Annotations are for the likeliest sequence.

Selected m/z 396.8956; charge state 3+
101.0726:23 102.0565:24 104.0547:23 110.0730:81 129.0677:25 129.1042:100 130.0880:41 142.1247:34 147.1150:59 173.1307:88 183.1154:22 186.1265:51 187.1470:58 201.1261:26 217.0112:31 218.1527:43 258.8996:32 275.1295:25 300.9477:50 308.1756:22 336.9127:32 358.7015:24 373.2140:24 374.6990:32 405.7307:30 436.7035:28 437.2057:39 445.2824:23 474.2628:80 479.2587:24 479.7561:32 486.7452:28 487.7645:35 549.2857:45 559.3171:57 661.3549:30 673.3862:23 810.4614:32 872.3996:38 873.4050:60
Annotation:
147.1150: y1 +K
218.1527: y2 +A
445.2824: y4 +LN
810.4614: y7 +HEV
405.7307: y7^2+
474.2628: y8^2+ +H
559.3171: y10^2+ +GI
373.2140: y10^3+
129.0677: b2 +AG
129.1042: y1-H2O
130.0880: y1-NH3
201.1261: y2-NH3
101.0726: a2
308.1756: int. GIH
102.0565: Imm-E
110.0730: Imm-H
Peptide: AGIHHEVLNAK (very likely, 90%)
Formula: C52H85N17O15 | Error: +20.0 ppm | Matched intensity: 44% | Backbone bonds with an ion: 7 of 10 | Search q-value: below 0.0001 | Precursor neutral mass: 1187.665 Da

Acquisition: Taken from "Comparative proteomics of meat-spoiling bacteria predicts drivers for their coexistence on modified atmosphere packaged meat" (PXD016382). The digesting enzyme was trypsin. Instrument = Q Exactive HF-X; fragmentation = HCD.